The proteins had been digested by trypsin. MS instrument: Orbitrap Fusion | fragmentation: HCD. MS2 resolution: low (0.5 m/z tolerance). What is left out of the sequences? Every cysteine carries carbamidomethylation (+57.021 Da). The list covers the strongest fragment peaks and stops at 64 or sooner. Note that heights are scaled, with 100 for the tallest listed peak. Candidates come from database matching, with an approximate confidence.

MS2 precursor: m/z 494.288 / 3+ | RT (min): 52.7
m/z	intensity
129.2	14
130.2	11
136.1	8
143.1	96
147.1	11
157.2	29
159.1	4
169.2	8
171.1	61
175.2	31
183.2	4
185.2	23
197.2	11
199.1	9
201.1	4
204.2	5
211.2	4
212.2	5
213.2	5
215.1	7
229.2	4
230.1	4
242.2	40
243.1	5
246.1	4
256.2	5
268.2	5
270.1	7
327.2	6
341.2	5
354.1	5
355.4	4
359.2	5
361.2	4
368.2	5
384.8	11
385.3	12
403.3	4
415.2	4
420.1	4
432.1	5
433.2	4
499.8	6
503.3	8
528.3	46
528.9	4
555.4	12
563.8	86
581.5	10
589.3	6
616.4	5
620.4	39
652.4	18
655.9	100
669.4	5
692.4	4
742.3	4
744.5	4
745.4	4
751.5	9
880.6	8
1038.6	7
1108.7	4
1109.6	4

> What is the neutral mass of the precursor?
The calculation (m/z − 1.00728) × 3 returns 1479.842 Da.

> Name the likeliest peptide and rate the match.
AVALAGTEVAGRPIR
Reliability: 99%
Lower-ranked matches: none found

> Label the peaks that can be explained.
a2 at 143.1; y1-H2O at 157.2; b2 at 171.1; y1 at 175.2; b3 at 242.2; b4 at 355.4; y3-NH3 at 368.2; y7(2+) at 384.8; y3 at 385.3; y9(2+) at 499.8; y10(2+) at 528.3; y11(2+) at 563.8; y5-NH3 at 581.5; y12(2+) at 620.4; y6-NH3 at 652.4; y13(2+) at 655.9; y6 at 669.4; y7-NH3 at 751.5; y8-NH3 at 880.6; y10-NH3 at 1038.6; y11-H2O at 1108.7

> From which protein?
RRM domain-containing protein (AB1Y20_020853, A0AB34JYM3), residues 293 to 307.

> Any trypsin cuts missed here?
No.